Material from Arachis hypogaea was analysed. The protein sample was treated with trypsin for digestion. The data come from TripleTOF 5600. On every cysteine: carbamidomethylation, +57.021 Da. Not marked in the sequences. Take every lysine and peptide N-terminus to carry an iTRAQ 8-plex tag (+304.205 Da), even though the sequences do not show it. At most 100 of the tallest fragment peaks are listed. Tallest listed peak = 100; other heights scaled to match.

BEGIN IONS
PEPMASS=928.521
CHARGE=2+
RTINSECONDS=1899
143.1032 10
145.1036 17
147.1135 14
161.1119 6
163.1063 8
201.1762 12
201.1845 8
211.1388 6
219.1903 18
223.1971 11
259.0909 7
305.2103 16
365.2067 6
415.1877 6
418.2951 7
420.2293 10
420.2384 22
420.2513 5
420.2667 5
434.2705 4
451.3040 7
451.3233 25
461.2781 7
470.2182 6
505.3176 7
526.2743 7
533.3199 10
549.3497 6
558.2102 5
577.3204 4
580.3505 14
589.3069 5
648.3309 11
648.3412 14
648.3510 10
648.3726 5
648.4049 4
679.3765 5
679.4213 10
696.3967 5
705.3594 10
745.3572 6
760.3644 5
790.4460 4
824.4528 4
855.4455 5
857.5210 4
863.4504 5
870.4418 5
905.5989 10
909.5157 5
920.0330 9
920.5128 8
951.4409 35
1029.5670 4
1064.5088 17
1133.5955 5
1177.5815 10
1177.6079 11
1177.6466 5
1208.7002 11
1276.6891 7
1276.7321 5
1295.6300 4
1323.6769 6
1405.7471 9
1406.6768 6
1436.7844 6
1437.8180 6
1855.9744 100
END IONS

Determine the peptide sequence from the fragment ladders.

From precursor m/z 928.521 and charge 2+, the neutral mass comes to 1855.027 Da.

y series, reading in from the C-terminus, initial value water plus a proton (19.018):
y1 451.3233: +432.3055 = K(+304.21)
y2 580.3505: +129.0272 = E
y3 679.4213: +99.0708 = V
y5 905.5989: +226.1776 = a mass that would fit L/I + L/I
y? 1208.7002: +303.1013 = an unassigned stretch
What remains between the final y ion and the whole peptide (MH+)? 647.33 = an unassigned stretch

The b series goes from the N-terminus, and its starting value is a proton (1.007):
b1 420.2384: +419.2311 = D with the terminal +304.21
b2 533.3199: +113.0815 = L/I
b3 648.3510: +115.0311 = D
b4 705.3594: +57.0084 = G
b6 951.4409: +246.0815 = a gap that fits D + M (order open)
b7 1064.5088: +113.0679 = L/I
b8 1177.6079: +113.0991 = L/I
b9 1276.6891: +99.0812 = V
What is left from the last b ion to MH+ less water: 561.34 = a gap that fits E + K(+304.21) (order open)

So far the sequence reads DLDG[gap 246.0815]LLVEK, with masses in place of the unread parts. L = Leu or Ile.

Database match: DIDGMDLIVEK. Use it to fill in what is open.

MD weighs 246.067, for the gap of 246.0815.
Total: 1855.022 Da calculated, 1855.027 Da from the precursor.

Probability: 0.99
Annotated peaks:
* 305.2103 = intact tag
* 420.2384 = b1
* 451.3233 = y1
* 533.3199 = b2
* 580.3505 = y2
* 648.3510 = b3
* 679.4213 = y3
* 705.3594 = b4
* 905.5989 = y5
* 951.4409 = b6
* 1064.5088 = b7
* 1177.6079 = b8
* 1208.7002 = y8
* 1276.6891 = b9
* 1436.7844 = y10